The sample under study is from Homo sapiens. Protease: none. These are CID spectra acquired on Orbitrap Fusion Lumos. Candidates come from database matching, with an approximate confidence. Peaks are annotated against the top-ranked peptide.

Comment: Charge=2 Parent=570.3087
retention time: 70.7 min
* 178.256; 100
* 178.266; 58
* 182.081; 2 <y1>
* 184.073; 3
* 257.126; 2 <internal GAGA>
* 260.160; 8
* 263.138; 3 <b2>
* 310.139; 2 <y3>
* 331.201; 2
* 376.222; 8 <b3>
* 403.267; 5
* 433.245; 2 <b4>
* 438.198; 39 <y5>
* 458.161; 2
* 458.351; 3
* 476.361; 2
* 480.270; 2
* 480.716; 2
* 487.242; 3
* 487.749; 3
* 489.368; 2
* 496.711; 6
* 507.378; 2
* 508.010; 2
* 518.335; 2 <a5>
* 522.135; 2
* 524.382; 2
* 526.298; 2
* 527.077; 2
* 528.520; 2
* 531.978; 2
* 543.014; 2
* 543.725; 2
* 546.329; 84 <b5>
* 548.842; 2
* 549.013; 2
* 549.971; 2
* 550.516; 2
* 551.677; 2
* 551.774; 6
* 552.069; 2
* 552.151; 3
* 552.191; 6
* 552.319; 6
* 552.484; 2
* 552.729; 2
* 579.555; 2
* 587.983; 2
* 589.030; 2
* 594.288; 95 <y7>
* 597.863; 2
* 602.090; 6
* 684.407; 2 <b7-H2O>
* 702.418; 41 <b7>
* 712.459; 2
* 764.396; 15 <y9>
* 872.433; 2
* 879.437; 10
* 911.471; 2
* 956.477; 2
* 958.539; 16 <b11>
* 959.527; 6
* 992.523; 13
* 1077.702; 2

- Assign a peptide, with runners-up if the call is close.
  YVIGIGVGAGAY, 99%

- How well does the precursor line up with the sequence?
  That is an error of +0.5 ppm, since the calculated m/z is 570.3084.

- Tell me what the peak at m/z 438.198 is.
  What appears at m/z 438.198 is y5, namely the last 5 residues (GAGAY), charge 1+.